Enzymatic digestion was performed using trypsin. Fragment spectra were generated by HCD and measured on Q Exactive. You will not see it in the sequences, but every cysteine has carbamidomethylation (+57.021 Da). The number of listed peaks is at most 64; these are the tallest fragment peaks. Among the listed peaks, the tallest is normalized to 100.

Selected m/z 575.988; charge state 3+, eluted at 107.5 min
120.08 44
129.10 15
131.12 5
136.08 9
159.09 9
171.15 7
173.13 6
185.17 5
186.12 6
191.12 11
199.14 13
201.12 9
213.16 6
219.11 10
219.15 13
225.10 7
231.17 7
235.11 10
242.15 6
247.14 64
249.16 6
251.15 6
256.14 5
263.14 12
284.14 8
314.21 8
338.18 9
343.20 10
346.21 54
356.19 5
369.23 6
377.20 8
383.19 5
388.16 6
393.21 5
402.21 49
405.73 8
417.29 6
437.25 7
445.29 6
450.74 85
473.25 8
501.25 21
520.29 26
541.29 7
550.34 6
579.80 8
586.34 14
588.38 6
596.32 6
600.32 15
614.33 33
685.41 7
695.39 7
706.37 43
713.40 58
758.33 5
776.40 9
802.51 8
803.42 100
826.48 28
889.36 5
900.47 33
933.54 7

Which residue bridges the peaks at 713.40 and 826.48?
A difference of 113.08 is observed; it matches leucine or isoleucine (L/I), residue mass 113.08.

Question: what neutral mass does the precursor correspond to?
1724.942 Da, the result of (m/z minus 1.00728) times 3.

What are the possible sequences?
IYSHLVIPPWTRPF (confidence 99%)

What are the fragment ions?
m/z 803.42: y6
m/z 450.74: y7 2+
m/z 713.40: b6
m/z 402.21: y6 2+
m/z 120.08: immonium F
m/z 706.37: y5
m/z 900.47: y7
m/z 614.33: b5
m/z 826.48: b7
m/z 520.29: y4
m/z 501.25: b4
m/z 586.34: a5
m/z 263.14: y2
m/z 136.08: immonium Y
m/z 338.18: int. SHL
m/z 159.09: immonium W
m/z 284.14: int. PW
m/z 473.25: a4
m/z 685.41: a6
m/z 437.25: int. SHLV
m/z 225.10: int. SH
m/z 541.29: int. PWTR
m/z 695.39: b6-H2O
m/z 213.16: int. LV
m/z 249.16: a2
m/z 388.16: int. YSH
m/z 596.32: b5-H2O
m/z 251.15: int. HL
m/z 256.14: int. PW-CO
m/z 185.17: int. LV-CO
m/z 393.21: y6-H2O 2+

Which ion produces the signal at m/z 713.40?
m/z 713.40, ion b6, the first 6 residues (IYSHLV), charge 1+.

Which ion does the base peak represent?
The ion y6 accounts for m/z 803.42: the last 6 residues (PWTRPF), charge 1+.

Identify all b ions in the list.
b4, b5, b6 and b7.